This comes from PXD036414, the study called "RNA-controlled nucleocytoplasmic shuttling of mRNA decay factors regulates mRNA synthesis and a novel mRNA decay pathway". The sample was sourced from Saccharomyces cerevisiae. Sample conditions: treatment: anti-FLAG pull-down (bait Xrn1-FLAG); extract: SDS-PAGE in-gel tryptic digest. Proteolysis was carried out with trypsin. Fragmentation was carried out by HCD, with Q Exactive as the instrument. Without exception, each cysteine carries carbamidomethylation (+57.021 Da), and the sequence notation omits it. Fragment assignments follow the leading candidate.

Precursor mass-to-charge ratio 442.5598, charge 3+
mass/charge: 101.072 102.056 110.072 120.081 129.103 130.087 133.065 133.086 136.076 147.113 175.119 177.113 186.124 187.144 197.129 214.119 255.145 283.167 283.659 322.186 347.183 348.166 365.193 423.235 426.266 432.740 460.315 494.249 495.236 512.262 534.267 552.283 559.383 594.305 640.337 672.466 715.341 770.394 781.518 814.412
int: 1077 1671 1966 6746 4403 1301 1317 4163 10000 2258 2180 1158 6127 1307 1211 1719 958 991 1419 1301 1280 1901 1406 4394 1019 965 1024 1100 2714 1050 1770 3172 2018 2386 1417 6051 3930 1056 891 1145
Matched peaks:
- 175.12: y1 +R
- 322.19: y2 +F
- 423.24: y3 +T
- 552.28: y4 +E
- 715.34: y5 +Y
- 814.41: y6 +V
- 365.19: b3 +QVH
- 512.26: b4 +F
- 534.27: y4-H2O
- 347.18: b3-H2O
- 348.17: b3-NH3
- 494.25: b4-H2O
- 495.24: b4-NH3
- 594.31: b5-NH3
- 101.07: a1
- 102.06: immonium E
- 110.07: immonium H
- 120.08: immonium F
- 136.08: immonium Y
Best candidate: QVHFVYETFR
Match confidence: 99%
Elemental formula: C63H88N16O16
Calculated monoisotopic mass: 1324.6564 Da
Mass error: +0.9 ppm
Species: Saccharomyces cerevisiae